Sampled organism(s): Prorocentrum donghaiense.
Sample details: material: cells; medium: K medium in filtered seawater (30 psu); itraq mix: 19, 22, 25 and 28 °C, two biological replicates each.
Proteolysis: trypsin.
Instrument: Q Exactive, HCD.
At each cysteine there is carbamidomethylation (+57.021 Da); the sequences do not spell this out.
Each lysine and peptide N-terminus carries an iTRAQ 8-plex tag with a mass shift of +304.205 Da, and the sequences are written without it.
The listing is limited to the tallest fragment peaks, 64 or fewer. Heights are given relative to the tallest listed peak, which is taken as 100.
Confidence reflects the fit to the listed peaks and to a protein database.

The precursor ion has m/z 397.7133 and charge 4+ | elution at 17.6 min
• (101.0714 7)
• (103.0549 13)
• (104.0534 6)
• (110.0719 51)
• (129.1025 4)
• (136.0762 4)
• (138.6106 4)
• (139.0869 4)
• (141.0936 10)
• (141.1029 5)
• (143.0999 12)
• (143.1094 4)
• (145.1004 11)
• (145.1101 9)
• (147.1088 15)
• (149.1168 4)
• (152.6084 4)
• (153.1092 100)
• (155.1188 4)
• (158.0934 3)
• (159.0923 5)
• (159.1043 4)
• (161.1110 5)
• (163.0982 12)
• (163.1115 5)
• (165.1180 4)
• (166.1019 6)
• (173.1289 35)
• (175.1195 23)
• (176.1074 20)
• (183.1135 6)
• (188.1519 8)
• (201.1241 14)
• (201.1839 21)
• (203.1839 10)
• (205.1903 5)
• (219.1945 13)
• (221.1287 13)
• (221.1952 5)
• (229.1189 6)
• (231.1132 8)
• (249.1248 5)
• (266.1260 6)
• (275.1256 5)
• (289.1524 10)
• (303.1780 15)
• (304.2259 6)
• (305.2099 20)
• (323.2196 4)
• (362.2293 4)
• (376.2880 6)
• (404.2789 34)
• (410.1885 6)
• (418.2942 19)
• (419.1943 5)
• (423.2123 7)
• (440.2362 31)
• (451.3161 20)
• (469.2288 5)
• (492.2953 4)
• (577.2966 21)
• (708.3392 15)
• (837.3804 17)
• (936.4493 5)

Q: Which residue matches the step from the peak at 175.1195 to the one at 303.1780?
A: A gap of 128.0585 fits glutamine (Q), residue mass 128.0586.

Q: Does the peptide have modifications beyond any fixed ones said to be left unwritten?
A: No modifications to list.

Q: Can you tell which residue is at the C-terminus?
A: Arginine, symbol R.

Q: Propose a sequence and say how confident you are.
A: VFTVEMHHQR (confident)

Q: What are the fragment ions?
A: 101.07 imm(Q), 104.05 imm(M), 110.07 imm(H), 158.09 y1-NH3, 175.12 y1, 289.15 y4++, 303.18 y2, 376.29 a1, 404.28 b1, 410.19 y6-H2O++, 419.19 y6++, 423.21 y3-NH3, 440.24 y3, 577.30 y4, 708.34 y5, 837.38 y6, 936.45 y7